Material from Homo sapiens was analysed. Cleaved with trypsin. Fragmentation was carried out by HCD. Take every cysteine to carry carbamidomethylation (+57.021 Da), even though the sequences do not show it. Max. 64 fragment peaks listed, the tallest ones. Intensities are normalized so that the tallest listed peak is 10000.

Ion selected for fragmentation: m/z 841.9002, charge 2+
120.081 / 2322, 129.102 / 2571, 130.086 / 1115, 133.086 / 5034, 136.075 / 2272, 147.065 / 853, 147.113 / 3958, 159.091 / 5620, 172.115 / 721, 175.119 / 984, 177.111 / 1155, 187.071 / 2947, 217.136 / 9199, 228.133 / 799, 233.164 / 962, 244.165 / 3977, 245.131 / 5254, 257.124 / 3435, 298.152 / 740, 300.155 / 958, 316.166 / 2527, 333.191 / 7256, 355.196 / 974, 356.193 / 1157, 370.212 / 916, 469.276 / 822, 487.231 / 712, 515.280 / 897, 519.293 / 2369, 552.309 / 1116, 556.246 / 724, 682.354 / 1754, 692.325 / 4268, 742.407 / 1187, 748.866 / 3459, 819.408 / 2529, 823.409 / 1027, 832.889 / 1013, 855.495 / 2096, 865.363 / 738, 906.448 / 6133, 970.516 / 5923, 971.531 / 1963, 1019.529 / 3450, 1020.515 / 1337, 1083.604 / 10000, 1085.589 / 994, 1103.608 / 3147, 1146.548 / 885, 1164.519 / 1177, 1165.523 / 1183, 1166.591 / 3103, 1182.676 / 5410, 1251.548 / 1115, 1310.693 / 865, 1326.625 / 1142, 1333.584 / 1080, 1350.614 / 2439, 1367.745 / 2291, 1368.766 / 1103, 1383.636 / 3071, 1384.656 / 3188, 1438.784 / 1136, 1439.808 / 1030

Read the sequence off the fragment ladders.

At charge 2+, a precursor m/z of 841.9002 gives a neutral mass of 1681.786 Da.

y-ion series, C-terminus onward, starting at 19.018 (water plus a proton):
y1 147.113: +128.095 = K
y2 333.191: +186.078 = W
y4 519.293: +186.102 = tentatively S + V, order unknown
y5 682.354: +163.061 = Y
y6 819.408: +137.054 = H
y7 906.448: +87.040 = S
y8 1019.529: +113.081 = L/I
y9 1166.591: +147.062 = F
y10 1326.625: +160.034 = C(+57.02)
y11 1383.636: +57.011 = G
Interval from the last y ion to the full peptide (MH+): 299.16 = tentatively L/I + W, order unknown

b fragments, read from the N-terminus, starting with one proton (1.007):
b ion 187.071: +186.064 = tentatively W, or A + D, or E + G, order unknown
b ion 300.155: +113.084 = L/I
b ion 1164.519: +864.364 = a stretch of undetermined residues
b ion 1251.548: +87.029 = S
b ion 1350.614: +99.066 = V
Delta (MH+ - H2O - last b): 314.17 = tentatively K + W, order unknown

Sequence with mass gaps: <186.064>LGCFLSHYSVWK. L is written for L/I.

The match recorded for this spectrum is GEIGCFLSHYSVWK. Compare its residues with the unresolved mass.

186.064 Da is GE, whose residues add up to 186.064.
Whole peptide: calculated 1681.792 Da, measured 1681.786.

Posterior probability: 99%
Fragment matches: 120.081 = imm F | 129.102 = y1-18 | 130.086 = y1-17 | 136.075 = imm Y | 147.113 = y1 | 159.091 = imm W | 187.071 = b2 | 300.155 = b3 | 316.166 = y2-17 | 333.191 = y2 | 487.231 = HYSV internal | 519.293 = y4 | 682.354 = y5 | 692.325 = y11(2+) | 748.866 = y12(2+) | 819.408 = y6 | 832.889 = precursor-18(2+) | 906.448 = y7 | 1019.529 = y8 | 1164.519 = b10 | 1165.523 = b10+i | 1166.591 = y9 | 1251.548 = b11 | 1326.625 = y10 | 1350.614 = b12 | 1383.636 = y11